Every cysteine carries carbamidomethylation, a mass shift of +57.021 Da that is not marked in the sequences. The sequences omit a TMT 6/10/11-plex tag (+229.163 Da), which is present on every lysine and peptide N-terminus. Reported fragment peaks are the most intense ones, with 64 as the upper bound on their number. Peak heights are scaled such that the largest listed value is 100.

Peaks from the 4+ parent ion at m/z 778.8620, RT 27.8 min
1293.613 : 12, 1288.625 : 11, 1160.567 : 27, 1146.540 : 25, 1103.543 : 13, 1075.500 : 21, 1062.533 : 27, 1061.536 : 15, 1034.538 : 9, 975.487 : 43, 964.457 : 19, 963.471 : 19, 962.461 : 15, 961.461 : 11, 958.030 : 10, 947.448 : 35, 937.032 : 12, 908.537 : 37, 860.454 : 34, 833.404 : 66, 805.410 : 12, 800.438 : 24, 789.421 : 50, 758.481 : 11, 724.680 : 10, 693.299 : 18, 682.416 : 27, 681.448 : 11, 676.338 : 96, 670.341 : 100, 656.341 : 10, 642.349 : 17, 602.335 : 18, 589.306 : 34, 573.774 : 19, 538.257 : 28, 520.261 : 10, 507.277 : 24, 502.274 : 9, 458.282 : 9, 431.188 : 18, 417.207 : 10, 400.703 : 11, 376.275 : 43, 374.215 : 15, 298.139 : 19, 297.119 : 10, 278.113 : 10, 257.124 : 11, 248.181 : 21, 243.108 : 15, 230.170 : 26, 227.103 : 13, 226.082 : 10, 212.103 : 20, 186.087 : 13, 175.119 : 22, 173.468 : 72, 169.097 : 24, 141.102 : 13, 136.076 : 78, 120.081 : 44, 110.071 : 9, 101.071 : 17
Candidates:
- YNYYNQAFSQQGMQGQDALSSQAQR | 0.99
PTMs: only the fixed ones
Molecular formula: C130[13C]4H199N38[15N]O45S
Precursor error: -3.8 ppm
Share of listed intensity explained: 57%
Bond coverage: 18 of 24
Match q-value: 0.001
Taxon: Chaetomium thermophilum
Neutral mass: 3111.419 Da
Order taken from the database: Y1-N2, S9-M13, A23-Q24
Peak labels: Imm-Q (101.071), Imm-F (120.081), Imm-Y (136.076), y1 (175.119), internal QG (186.087), tag ion (230.170), internal NQ (243.108), internal QQ (257.124), internal NY (278.113), y3 (374.215), y4 (502.274), b2 (507.277), y5 (589.306), a3 (642.349), b3 (670.341), y6 (676.338), y7 (789.421), a4 (805.410), b4 (833.404), y8 (860.454), b5 (947.448), y9 (975.487), b6 (1075.500), y10 (1103.543), b7 (1146.540), y11 (1160.567), y12 (1288.625), b8 (1293.613)

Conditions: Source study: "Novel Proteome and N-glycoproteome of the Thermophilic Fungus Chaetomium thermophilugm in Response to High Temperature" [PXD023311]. Origin (species): Thermochaetoides thermophila. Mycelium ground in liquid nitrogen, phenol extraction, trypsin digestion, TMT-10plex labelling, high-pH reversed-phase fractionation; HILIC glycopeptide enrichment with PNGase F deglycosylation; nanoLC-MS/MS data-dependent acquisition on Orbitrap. The sample: strain: CGMCC 3.17990; material: mycelium; medium: CCM medium; time: 3 days growth; temperature: 30, 50 and 55 °C mixed in one TMT set; fraction: 3. Cleavage enzyme: trypsin. MS instrument: Q Exactive Plus | fragmentation: HCD.